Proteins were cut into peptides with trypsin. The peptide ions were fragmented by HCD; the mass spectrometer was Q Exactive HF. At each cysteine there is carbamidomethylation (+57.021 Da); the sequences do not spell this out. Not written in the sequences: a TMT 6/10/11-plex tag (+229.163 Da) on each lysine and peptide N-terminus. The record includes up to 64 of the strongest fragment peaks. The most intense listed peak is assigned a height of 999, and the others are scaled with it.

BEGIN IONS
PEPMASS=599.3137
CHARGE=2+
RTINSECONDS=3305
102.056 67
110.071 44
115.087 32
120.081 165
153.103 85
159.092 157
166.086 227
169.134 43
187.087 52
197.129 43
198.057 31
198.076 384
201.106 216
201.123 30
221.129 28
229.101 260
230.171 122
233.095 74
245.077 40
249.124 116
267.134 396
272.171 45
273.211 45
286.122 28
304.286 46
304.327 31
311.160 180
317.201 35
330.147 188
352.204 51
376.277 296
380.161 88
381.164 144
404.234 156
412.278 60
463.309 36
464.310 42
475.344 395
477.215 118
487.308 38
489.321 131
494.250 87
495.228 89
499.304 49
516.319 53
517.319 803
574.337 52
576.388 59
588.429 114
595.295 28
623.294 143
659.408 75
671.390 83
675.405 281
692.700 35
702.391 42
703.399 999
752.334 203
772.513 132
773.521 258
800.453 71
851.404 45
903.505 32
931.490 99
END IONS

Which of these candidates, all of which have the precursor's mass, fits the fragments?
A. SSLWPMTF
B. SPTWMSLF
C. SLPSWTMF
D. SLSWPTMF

Best fit: A

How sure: 0.99
Identified fragments: y1 +F (166.086), y2 +T (267.134), y4 +PM (495.228), b1 +S (317.201), b2 +S (404.234), b3 +L (517.319), b4 +W (703.399), b5 +P (800.453), b6 +M (931.490), y2-H2O (249.124), y3-H2O (380.161), y4-H2O (477.215), b3-H2O (499.304), a3 (489.321), a4 (675.405), internal-PM-CO (201.106), internal-SL (201.123), internal-PM (229.101), internal-MT (233.095), internal-PMT (330.147), Imm-F (120.081), Imm-W (159.092), intact tag (230.171)